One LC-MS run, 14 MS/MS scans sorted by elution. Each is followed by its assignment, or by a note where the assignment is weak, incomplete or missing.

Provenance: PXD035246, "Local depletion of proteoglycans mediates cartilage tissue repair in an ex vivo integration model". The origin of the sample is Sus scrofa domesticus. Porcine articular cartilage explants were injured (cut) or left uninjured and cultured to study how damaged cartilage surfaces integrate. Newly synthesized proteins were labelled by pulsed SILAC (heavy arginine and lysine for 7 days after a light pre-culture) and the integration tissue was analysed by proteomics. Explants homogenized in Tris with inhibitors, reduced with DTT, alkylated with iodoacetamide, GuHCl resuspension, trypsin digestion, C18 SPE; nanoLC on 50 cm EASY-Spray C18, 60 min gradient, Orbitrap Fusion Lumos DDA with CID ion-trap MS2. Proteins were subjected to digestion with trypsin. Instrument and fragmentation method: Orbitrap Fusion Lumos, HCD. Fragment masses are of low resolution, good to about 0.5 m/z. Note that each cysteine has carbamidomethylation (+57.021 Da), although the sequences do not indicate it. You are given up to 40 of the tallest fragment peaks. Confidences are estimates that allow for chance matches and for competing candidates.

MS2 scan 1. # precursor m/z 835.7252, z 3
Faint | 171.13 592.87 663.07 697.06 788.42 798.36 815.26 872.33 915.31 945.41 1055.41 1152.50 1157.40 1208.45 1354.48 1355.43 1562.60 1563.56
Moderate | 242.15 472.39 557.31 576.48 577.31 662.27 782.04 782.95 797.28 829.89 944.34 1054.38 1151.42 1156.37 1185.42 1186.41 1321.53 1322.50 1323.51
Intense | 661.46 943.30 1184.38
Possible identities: {"GDRGETGAAGAP(ox)GAP(ox)GPP(ox)GSP(ox)GPAGPTGK": 0.35}
Matched peaks: y9 = 797.28 | y12 = 1054.38 | y13 = 1151.42 | y13^2+ = 576.48 | y14 = 1208.45 | y15 = 1321.53 | y15^2+ = 661.46 | y16^2+ = 697.06 | y18 = 1562.60 | y18^2+ = 782.04 | b9 = 815.26 | b11 = 943.30 | b11^2+ = 472.39 | b13^2+ = 557.31 | b14 = 1184.38 | b14^2+ = 592.87 | b16 = 1354.48 | a11 = 915.31 | a14 = 1156.37 | p-H2O^3+ = 829.89 | y9 isotope = 798.36 | b11 isotope = 944.34 | y12 isotope = 1055.41 | y13 isotope = 1152.50 | b14 isotope = 1185.42 | b16 isotope = 1355.43 | y18 isotope = 1563.56

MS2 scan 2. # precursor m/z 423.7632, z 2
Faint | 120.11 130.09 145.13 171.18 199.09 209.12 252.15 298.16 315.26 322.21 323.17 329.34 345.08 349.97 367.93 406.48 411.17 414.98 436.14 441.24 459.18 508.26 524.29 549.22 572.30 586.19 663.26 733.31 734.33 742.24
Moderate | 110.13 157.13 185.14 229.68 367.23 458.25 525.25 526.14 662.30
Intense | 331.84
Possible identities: {"ALHNLLR(+10)": 0.98}
Chemical formula: C31[13C]6H65N9[15N]4O9; Precursor mass error: +0.9 ppm; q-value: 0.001
Matched peaks: y2 = 298.16 | y3 = 411.17 | y4 = 525.25 | b3 = 322.21 | b4 = 436.14 | b5 = 549.22 | y4-NH3 = 508.26 | a2 = 157.13 | y1 or b2 = 185.14 | y5^2+ or b6^2+ = 331.84 | y5 or b6 = 662.30 | immonium H = 110.13 | y4 isotope = 526.14

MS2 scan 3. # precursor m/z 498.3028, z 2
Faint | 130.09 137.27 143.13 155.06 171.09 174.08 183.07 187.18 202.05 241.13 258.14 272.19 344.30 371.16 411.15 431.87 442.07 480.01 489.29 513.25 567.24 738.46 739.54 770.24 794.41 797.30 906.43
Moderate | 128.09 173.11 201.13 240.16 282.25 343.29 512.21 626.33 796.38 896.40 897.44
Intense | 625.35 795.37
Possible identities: {"VTGIITQGAK(+8)": 0.99}
Chemical formula: C37[13C]6H78N10[15N]2O14; Precursor mass error: +0.8 ppm; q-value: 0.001
Matched peaks: y1 = 155.06 | y4 = 411.15 | y5 = 512.21 | y6 = 625.35 | y7 = 738.46 | y8 = 795.37 | y9 = 896.40 | b2 = 201.13 | b3 = 258.14 | b4 = 371.16 | b8 = 770.24 | b2-H2O = 183.07 | b3-H2O = 240.16 | b6-H2O = 567.24 | a2 = 173.11 | a4 = 343.29 | p-H2O^2+ = 489.29 | y5 isotope = 513.25 | y6 isotope = 626.33 | y7 isotope = 739.54 | y8 isotope = 796.38 | y9 isotope = 897.44

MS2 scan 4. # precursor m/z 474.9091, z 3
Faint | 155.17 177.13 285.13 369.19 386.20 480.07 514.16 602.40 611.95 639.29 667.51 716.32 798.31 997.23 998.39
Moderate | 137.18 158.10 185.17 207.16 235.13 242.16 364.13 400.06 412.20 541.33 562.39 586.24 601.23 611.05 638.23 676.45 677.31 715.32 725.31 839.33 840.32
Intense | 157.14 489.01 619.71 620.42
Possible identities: {"ALDFHNSPEGISK(+8)": 0.99}
Chemical formula: C56[13C]6H95N15[15N]2O21; Precursor mass error: +1.7 ppm; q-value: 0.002
Matched peaks: y1 = 155.17 | y2 = 242.16 | y4 = 412.20 | y5 = 541.33 | y6 = 638.23 | y7 = 725.31 | y8 = 839.33 | y9^2+ = 489.01 | y10^2+ = 562.39 | y11^2+ = 619.71 | y12^2+ = 676.45 | b2 = 185.17 | y1-H2O = 137.18 | y12-H2O^2+ = 667.51 | a2 = 157.14 | y6 isotope = 639.29 | y8 isotope = 840.32

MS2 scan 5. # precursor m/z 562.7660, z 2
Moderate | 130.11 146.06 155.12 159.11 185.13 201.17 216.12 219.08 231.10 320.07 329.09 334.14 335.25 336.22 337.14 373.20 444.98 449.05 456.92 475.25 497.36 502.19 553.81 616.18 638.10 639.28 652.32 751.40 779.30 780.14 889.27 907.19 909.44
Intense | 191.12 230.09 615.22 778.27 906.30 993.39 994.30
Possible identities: {"MSQYLESMK(+8)": 0.99}
Chemical formula: C41[13C]6H77N9[15N]2O16S2; Precursor mass error: +3.7 ppm; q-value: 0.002
Matched peaks: y1 = 155.12 | y3 = 373.20 | y4 = 502.19 | y5 = 615.22 | y6 = 778.27 | y7 = 906.30 | y8 = 993.39 | y8^2+ = 497.36 | b2 = 219.08 | b3-H2O = 329.09 | a2 = 191.12 | p-H2O^2+ = 553.81 | y5 isotope = 616.18 | y6 isotope = 779.30 | y7 isotope = 907.19 | y8 isotope = 994.30

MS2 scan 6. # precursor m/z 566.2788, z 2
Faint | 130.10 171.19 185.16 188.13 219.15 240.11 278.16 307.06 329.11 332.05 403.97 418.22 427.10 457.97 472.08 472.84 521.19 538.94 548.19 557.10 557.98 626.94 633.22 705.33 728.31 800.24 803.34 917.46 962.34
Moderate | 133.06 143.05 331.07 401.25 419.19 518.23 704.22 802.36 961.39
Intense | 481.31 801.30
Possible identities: {"GICPADVAYR(+10)": 0.99}
Chemical formula: C42[13C]6H76N10[15N]4O15S; Precursor mass error: +1.1 ppm; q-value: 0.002
Matched peaks: y1 = 185.16 | y3 = 419.19 | y4 = 518.23 | y5 = 633.22 | y6 = 704.22 | y7 = 801.30 | y8 = 961.39 | y8^2+ = 481.31 | b2 = 171.19 | b3 = 331.07 | y8-H2O^2+ = 472.08 | a2 = 143.05 | y7^2+ or y3-H2O = 401.25 | y6 isotope = 705.33 | y7 isotope = 802.36 | y8 isotope = 962.34

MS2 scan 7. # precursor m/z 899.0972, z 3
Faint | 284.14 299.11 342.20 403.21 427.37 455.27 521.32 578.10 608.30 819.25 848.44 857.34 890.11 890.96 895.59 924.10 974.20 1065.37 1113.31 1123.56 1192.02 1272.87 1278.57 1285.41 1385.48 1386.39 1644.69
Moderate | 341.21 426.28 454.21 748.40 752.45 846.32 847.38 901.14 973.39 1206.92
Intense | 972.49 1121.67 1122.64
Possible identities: {"GLLGLP(ox)GQPGPP(ox)GHP(ox)GPP(ox)GEP(ox)GMDGAAGK": 0.25, "GLLGLP(ox)GQP(ox)GPPGHP(ox)GPP(ox)GEP(ox)GMDGAAGK": 0.10}
The fragments leave the site open.
Matched peaks for the leading candidate: y5 = 403.21 | y9 = 819.25 | y13^2+ = 608.30 | y15 = 1385.48 | y19^2+ = 895.59 | y20^2+ = 924.10 | y21^2+ = 972.49 | y23^2+ = 1065.37 | y24^2+ = 1121.67 | y24^3+ = 748.40 | y26^2+ = 1206.92 | b3 = 284.14 | b4 = 341.21 | b5 = 454.21 | b8 = 752.45 | b18^2+ = 846.32 | a5 = 426.28 | b5 isotope = 455.27 | y15 isotope = 1386.39

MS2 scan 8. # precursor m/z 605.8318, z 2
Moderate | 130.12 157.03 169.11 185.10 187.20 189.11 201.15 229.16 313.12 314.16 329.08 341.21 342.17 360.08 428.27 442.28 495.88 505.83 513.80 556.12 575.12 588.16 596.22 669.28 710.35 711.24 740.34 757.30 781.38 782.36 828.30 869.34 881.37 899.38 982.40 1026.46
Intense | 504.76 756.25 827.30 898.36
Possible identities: {"ALQASALNAWR(+10)": 0.99}
Chemical formula: C47[13C]6H85N13[15N]4O15; Precursor mass error: -0.3 ppm; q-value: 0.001
Matched peaks: y3 = 442.28 | y4 = 556.12 | y5 = 669.28 | y6 = 740.34 | y7 = 827.30 | y8 = 898.36 | y9^2+ = 513.80 | b3 = 313.12 | y8-NH3 = 881.37 | a2 = 157.03 | y1 or b2 = 185.10 | y9 or b10 = 1026.46 | y7 isotope = 828.30 | y8 isotope = 899.38

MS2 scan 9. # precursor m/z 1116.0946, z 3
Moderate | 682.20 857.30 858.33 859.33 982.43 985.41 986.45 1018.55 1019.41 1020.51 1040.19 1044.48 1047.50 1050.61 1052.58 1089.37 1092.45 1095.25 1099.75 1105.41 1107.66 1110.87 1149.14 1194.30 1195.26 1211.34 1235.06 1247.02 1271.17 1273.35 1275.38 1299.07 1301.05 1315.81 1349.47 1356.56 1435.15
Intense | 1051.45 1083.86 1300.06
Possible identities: unassigned

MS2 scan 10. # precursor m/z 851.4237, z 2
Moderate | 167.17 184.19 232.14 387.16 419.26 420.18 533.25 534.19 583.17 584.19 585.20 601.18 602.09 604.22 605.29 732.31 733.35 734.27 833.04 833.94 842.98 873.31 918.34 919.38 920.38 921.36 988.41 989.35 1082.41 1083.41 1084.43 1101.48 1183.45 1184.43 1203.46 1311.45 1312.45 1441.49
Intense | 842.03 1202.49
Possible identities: {"EADAITLDGGAIYEAGK(+8)": 0.80}
Matched peaks: y9 = 873.31 | y10 = 988.41 | y11 = 1101.48 | y12 = 1202.49 | b4 = 387.16 | b6 = 601.18 | b6-H2O = 583.17 | p-H2O^2+ = 842.03 | y10 isotope = 989.35 | y12 isotope = 1203.46

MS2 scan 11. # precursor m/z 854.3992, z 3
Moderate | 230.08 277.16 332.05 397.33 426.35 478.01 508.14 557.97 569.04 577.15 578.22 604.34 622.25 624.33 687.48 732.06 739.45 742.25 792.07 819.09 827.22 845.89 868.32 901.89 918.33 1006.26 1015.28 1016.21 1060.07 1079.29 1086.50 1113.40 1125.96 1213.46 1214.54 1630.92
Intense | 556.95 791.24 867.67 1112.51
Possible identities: {"SDEFGCMPPQVVTPPQESIQASR with an M+1 precursor": 0.90}
Chemical formula: C108H170N30O38S2
Matched peaks: y8 = 918.33 | y10 = 1112.51 | y10^2+ = 556.95 | y11 = 1213.46 | y15^2+ = 819.09 | y16^2+ = 867.67 | b3 = 332.05 | b7 = 827.22 | a5 or y9^2+ = 508.14 | y10 isotope = 1113.40

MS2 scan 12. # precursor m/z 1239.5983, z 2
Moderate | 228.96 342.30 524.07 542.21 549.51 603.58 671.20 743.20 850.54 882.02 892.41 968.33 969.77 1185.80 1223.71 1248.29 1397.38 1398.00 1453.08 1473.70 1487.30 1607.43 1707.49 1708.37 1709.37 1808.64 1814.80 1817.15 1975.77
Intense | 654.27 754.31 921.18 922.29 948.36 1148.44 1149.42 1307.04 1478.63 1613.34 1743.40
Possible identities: {"DLIVTEVTEETVNLAWDNEMR with an M+1 precursor": 0.90}
Chemical formula: C106H169N27O39S; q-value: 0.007
Matched peaks: y7 = 921.18 | y9 = 1148.44 | y14 = 1707.49 | y16^2+ = 968.33 | b2 = 228.96 | b3 = 342.30 | b5 = 542.21 | b6 = 671.20 | b5-H2O = 524.07 | y7 isotope = 922.29 | y14 isotope = 1708.37

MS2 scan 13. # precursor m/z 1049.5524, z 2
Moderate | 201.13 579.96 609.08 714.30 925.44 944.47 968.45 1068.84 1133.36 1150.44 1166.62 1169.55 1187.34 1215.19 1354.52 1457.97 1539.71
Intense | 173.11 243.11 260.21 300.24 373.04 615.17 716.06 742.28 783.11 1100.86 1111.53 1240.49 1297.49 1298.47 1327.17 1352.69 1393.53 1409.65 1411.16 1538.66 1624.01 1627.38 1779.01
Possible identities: unassigned

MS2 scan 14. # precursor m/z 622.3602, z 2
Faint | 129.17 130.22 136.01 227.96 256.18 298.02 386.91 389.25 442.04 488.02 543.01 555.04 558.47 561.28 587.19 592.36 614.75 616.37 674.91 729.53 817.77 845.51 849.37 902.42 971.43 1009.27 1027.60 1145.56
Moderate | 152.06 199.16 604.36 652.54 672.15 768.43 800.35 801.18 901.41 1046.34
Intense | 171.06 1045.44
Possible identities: {"VVGSTALQVAYK(+8)": 0.99}
Chemical formula: C50[13C]6H94N12[15N]2O17; Precursor mass error: -0.4 ppm; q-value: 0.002
Matched peaks: y3 = 389.25 | y5 = 616.37 | y6 = 729.53 | y7 = 800.35 | y8 = 901.41 | y10 = 1045.44 | b2 = 199.16 | b3 = 256.18 | y10-H2O = 1027.60 | a2 = 171.06 | immonium Y = 136.01 | y8 isotope = 902.42 | y10 isotope = 1046.34